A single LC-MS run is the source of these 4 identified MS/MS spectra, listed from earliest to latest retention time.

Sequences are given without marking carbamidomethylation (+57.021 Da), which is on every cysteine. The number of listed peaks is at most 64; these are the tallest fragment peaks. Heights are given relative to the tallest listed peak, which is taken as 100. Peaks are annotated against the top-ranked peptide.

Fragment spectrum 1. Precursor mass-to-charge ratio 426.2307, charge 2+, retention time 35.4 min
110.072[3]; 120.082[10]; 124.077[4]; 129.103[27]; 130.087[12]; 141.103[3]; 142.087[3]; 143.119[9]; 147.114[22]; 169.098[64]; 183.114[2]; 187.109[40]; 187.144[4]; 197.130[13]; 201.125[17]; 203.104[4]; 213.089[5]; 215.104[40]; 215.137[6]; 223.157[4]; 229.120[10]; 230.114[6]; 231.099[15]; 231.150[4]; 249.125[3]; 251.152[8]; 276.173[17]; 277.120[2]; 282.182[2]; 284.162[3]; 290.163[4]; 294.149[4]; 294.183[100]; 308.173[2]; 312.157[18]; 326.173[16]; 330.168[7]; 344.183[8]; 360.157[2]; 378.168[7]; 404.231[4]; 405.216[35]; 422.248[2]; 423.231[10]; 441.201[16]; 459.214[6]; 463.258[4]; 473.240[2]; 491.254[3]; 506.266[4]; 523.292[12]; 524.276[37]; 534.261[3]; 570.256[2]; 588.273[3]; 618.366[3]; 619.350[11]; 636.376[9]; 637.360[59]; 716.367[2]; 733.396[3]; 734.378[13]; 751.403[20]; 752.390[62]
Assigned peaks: 147.114 is y1 +K, 294.183 is y2 +F, 423.231 is y3 +Q(+0.98), 524.276 is y4 +T, 637.360 is y5 +L, 752.390 is y6 +D, 215.104 is b2 +VD, 129.103 is y1-H2O, 130.087 is y1-NH3, 276.173 is y2-H2O, 405.216 is y3-H2O, 506.266 is y4-H2O, 619.350 is y5-H2O, 734.378 is y6-H2O, 187.109 is a2, 201.125 is internal DL-CO, 203.104 is internal TQ(+0.98)-CO, 213.089 is internal TQ(+0.98)-H2O, 229.120 is internal DL, 231.099 is internal TQ(+0.98), 249.125 is internal Q(+0.98)F-CO, 277.120 is internal Q(+0.98)F, 312.157 is internal DLT-H2O, 326.173 is internal LTQ(+0.98)-H2O, 330.168 is internal DLT, 344.183 is internal LTQ(+0.98), 360.157 is internal TQ(+0.98)F-H2O, 378.168 is internal TQ(+0.98)F, 459.214 is internal DLTQ(+0.98), 491.254 is internal LTQ(+0.98)F, 120.082 is F immonium
Sequences that fit: {"VDLTQ(+0.98)FK": "fairly high, 95%"}
Precursor error: +3.8 ppm
Explained intensity: 73%
Neutral mass: 850.447 Da

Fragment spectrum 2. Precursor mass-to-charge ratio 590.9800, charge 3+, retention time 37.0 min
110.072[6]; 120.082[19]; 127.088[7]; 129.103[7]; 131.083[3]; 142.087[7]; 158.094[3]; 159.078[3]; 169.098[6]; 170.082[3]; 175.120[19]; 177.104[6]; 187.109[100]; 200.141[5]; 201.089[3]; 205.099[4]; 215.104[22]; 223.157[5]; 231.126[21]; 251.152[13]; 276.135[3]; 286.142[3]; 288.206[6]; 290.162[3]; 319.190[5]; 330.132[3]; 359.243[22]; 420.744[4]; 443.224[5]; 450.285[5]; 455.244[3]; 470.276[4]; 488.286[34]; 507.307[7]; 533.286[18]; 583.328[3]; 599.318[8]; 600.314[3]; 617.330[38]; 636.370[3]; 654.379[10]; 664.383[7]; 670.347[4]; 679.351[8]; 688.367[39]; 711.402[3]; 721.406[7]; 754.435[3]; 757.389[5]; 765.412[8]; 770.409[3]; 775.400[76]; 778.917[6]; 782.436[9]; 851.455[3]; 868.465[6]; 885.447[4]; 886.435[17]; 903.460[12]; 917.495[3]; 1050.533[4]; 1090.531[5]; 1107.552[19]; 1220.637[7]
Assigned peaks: 175.120 is y1 +R, 288.206 is y2 +L, 359.243 is y3 +A, 488.286 is y4 +E, 617.330 is y5 +E, 688.367 is y6 +A, 775.400 is y7 +S, 903.460 is y8 +Q, 1050.533 is y9 +F, 1107.552 is y10 +G, 1220.637 is y11 +L, 679.351 is y12^2 +H, 778.917 is y14^2 +AK, 215.104 is b2 +DV, 286.142 is b3 +A, 664.383 is b6 +KHL, 721.406 is b7 +G, 158.094 is y1-NH3, 470.276 is y4-H2O, 599.318 is y5-H2O, 757.389 is y7-H2O, 885.447 is y8-H2O, 886.435 is y8-NH3, 443.224 is y8-H2O^2, 1090.531 is y10-NH3, 770.409 is y14-NH3^2, 533.286 is b5-H2O, 851.455 is b8-NH3, 187.109 is a2, 131.083 is internal SA-CO, 159.078 is internal SA, 177.104 is internal GF-CO, 200.141 is internal AK, 201.089 is internal AE, 205.099 is internal GF, 223.157 is internal HL-CO, 251.152 is internal HL, 276.135 is internal FQ, 330.132 is internal AEE, 450.285 is internal AKHL, 455.244 is internal HLGF, 110.072 is H immonium, 120.082 is F immonium
Sequences that fit: {"DVAKHLGFQSAEEALR": "high, 99%"}
Precursor error: +6.8 ppm
Explained intensity: 82%
Neutral mass: 1769.918 Da

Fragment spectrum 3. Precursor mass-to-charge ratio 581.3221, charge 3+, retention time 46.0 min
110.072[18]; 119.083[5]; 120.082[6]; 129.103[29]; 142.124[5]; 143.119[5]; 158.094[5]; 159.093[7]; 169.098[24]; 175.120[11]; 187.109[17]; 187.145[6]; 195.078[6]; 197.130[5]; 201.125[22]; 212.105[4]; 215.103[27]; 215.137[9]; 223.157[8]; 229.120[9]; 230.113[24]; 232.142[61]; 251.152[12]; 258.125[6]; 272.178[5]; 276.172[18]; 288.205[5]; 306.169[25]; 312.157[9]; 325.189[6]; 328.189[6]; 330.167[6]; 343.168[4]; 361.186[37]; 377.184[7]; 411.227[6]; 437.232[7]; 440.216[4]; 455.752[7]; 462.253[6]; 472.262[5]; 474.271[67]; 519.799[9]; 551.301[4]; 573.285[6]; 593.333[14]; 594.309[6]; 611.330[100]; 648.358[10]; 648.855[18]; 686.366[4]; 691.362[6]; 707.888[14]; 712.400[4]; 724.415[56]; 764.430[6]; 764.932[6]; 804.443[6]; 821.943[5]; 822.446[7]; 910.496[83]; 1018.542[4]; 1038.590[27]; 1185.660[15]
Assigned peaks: 175.120 is y1 +R, 232.142 is y2 +G, 361.186 is y3 +E, 474.271 is y4 +I, 611.330 is y5 +H, 306.169 is y5^2, 724.415 is y6 +I, 910.496 is y7 +W, 455.752 is y7^2, 1038.590 is y8 +K, 519.799 is y8^2, 1185.660 is y9 +F, 593.333 is y9^2, 707.888 is y11^2 +TQ, 472.262 is y11^3, 764.430 is y12^2 +L, 821.943 is y13^2 +D, 215.103 is b2 +VD, 328.189 is b3 +L, 1018.542 is b8, 158.094 is y1-NH3, 594.309 is y5-NH3, 648.358 is y10-H2O^2, 648.855 is y10-NH3^2, 411.227 is b4-H2O, 187.109 is a2, 201.125 is internal DL-CO, 212.105 is internal TQ-H2O, 223.157 is internal IH-CO, 229.120 is internal DL, 230.113 is internal TQ, 251.152 is internal IH, 276.172 is internal FK, 312.157 is internal DLT-H2O, 330.167 is internal DLT, 377.184 is internal TQF, 437.232 is internal WIH, 462.253 is internal FKW, 110.072 is H immonium, 120.082 is F immonium, 159.093 is W immonium, 764.932 is y12^2 13C, 822.446 is y13^2 13C
Sequences that fit: {"VDLTQFKWIHIEGR": "high, 99%"}
Precursor error: +7.6 ppm
Explained intensity: 84%
Neutral mass: 1740.944 Da

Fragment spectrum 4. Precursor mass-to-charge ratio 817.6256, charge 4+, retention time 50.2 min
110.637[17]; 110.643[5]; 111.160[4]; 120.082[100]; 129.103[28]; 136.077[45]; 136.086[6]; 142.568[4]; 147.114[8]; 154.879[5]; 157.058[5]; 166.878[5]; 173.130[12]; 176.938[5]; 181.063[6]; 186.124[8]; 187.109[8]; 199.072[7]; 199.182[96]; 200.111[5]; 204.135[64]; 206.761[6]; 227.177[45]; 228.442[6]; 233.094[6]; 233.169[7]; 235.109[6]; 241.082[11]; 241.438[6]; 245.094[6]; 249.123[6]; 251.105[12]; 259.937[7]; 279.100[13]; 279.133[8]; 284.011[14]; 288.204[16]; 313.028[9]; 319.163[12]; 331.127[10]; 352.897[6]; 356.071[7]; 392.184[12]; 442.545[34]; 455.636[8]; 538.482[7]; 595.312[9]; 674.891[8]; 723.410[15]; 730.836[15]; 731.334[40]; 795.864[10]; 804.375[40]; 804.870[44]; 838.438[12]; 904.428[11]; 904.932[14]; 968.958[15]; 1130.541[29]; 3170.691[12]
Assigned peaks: 147.114 is y1 +K, 204.135 is y2 +G, 319.163 is y3 +D, 595.312 is y5 +YL, 723.410 is y6 +K, 838.438 is y7 +D, 1130.541 is y9 +YE, 730.836 is y12^2 +SQD, 804.375 is y13^2 +F, 904.428 is y15^2 +SI, 968.958 is y16^2 +E, 227.177 is b2 +II, 129.103 is y1-H2O, 186.124 is y2-H2O, 187.109 is y2-NH3, 795.864 is y13-NH3^2, 199.182 is a2, 235.109 is internal FS, 251.105 is internal YD-CO, 279.100 is internal YD, 331.127 is internal TDN, 392.184 is internal IYD, 120.082 is F immonium, 136.077 is Y immonium, 804.870 is y13^2 13C, 904.932 is y15^2 13C
Sequences that fit: {"IIYDYGTDNFEESIFSQDYEDKYLDGK": "fairly high, 90%"}
Precursor error: +8.5 ppm
Explained intensity: 68%
Neutral mass: 3266.473 Da

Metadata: The sample material stems from Homo sapiens. The proteins underwent trypsin digestion. Spectra were acquired by HCD fragmentation.